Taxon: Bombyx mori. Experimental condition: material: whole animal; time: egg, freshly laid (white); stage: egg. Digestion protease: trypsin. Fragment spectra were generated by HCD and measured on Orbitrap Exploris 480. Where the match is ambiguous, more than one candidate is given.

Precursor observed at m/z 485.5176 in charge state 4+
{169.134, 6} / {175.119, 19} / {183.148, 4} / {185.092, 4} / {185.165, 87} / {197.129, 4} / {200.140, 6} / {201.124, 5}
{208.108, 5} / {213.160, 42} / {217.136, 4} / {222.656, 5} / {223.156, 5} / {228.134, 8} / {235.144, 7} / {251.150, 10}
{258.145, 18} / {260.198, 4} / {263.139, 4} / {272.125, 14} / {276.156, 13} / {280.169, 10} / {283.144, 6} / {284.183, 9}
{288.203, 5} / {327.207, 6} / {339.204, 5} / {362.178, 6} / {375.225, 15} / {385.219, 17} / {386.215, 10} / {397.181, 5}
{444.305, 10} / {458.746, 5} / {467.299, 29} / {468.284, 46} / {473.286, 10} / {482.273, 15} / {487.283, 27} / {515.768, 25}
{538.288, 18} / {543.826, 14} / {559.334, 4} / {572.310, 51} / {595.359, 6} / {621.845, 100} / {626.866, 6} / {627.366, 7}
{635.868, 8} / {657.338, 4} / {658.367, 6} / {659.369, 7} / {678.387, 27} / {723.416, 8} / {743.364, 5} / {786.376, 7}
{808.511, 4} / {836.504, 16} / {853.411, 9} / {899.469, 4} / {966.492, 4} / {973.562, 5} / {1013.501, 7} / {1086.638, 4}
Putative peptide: LRDPLQIHLPSMYVEK (99%)
Molecular formula: C88H143N23O24S
Error: +0.8 ppm
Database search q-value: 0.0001
Source protein: Calcium uniporter protein (A0A8R2AM41)
Neutral mass: 1938.041 Da
Order taken from the database: L1-D3, P10-S11, E15-K16
Marked peaks: 258.145 is y2-H2O; 276.156 is y2; 339.204 is int. PLQ; 375.225 is y3; 385.219 is b3; 482.273 is b4; 487.283 is b8²⁺; 538.288 is y4; 543.826 is b9²⁺; 595.359 is b5; 626.866 is b11-H2O²⁺; 627.366 is b11-H2O²⁺ 13C; 635.868 is b11²⁺; 723.416 is b6; 836.504 is b7; 853.411 is y7; 966.492 is y8; 973.562 is b8; 1086.638 is b9